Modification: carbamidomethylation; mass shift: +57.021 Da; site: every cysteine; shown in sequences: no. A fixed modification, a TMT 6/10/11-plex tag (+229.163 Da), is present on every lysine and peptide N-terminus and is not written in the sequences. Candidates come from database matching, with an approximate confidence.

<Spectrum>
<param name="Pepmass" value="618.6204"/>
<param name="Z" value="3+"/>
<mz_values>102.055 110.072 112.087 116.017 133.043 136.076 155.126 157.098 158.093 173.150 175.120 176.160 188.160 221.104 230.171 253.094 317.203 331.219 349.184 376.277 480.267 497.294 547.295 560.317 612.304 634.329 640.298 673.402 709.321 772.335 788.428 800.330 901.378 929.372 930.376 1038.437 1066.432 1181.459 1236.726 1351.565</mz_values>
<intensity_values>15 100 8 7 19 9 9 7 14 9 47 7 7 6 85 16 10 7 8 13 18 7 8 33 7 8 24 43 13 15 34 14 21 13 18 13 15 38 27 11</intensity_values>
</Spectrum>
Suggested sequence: SYCCEHDLGAASVR
Match probability: 99%
Modifications: only the fixed ones | Chemical formula: C73[13C]4H121N22[15N]O26S2 | Calculated monoisotopic mass: 1852.8399 Da | Precursor mass error: -0.3 ppm | Protein: Histone-lysine N-methyltransferase NSD2 (NSD2, O96028) | Neutral mass: 1852.839 Da | Order not shown by the fragments: A10-V13
Marked peaks: [(102.06, "imm(E)"), (110.07, "imm(H)"), (112.09, "imm(R-NH3)"), (133.04, "imm(C(cam))"), (136.08, "imm(Y)"), (158.09, "y1-NH3"), (175.12, "y1"), (230.17, "tag ion"), (253.09, "internal HD"), (317.20, "b1"), (480.27, "b2"), (560.32, "y6"), (612.30, "a3"), (640.30, "b3"), (673.40, "y7"), (772.34, "a4"), (788.43, "y8"), (800.33, "b4"), (901.38, "a5"), (929.37, "b5"), (1038.44, "a6"), (1066.43, "b6"), (1181.46, "b7"), (1351.57, "b9")]

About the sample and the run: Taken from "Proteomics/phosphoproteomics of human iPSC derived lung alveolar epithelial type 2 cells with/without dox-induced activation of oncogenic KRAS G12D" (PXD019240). Species: Homo sapiens. Conditions of this sample: strain: iPSC line with NKX2-1 GFP and SFTPC tdTomato reporters; material: iPSC-derived alveolar epithelial type 2 cells; genotype: doxycycline-inducible KRAS G12D in AAVS1; extract: whole proteome; tmt mix: doxycycline vs vehicle. Digestion: trypsin. Mass spectrometer used: Q Exactive HF-X. Fragments with a clear isotope pattern were recalculated as singly charged ions.